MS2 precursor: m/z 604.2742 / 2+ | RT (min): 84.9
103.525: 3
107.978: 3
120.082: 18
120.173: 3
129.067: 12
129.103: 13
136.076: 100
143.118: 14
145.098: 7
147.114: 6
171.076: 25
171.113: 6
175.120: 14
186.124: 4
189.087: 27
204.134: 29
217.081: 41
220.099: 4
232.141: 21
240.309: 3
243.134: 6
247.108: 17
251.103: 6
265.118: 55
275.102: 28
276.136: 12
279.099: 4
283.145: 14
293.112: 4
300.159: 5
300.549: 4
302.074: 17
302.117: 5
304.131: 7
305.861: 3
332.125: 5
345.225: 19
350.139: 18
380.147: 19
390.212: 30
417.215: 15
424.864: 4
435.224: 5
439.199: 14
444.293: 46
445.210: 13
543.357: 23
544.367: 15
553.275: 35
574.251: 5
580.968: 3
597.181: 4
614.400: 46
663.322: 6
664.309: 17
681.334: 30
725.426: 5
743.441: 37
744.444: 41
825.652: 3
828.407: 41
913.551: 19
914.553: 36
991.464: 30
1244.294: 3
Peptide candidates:
* TDYFQYWGK: 0.99
Mods: none | Theoretical neutral mass: 1206.5346 Da | Precursor error: -0.6 ppm | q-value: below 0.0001 | Source protein: RNA methyltransferase (BSQ49_07175, A0A3S6QPT3) | Protein positions: 365-373 | Protein's organism: Liquorilactobacillus hordei | Precursor neutral mass: 1206.534 Da | Residues whose order the peaks leave open: T1-D2
Annotated peaks: F immonium 120.082 | y1-H2O 129.103 | Y immonium 136.076 | y1 147.114 | y2-H2O 186.124 | a2 189.087 | y2 204.134 | b2 217.081 | b3 380.147 | y3 390.212 | internal YFQ 439.199 | y4 553.275 | y5-NH3 664.309 | y5 681.334 | y6 828.407 | y7 991.464
Further peaks fit a co-eluting peptide: EYGLEAVVIGR [z=2] - y1 175.120 | y2 232.141 | b2 293.112 | y3 345.225 | y4 444.293 | y5 543.357 | y6 614.400 | y7 743.441

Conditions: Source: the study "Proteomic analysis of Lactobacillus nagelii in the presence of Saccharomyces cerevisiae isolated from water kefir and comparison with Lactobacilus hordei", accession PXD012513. Conditions of this sample: organism: Liquorilactobacillus hordei; strain: TMW 1.1822; material: whole culture cells; treatment: none (single culture); time: 10 hour; medium: water kefir medium. The digest was prepared with trypsin. The instrument in this experiment was Q Exactive HF; ions were fragmented by HCD.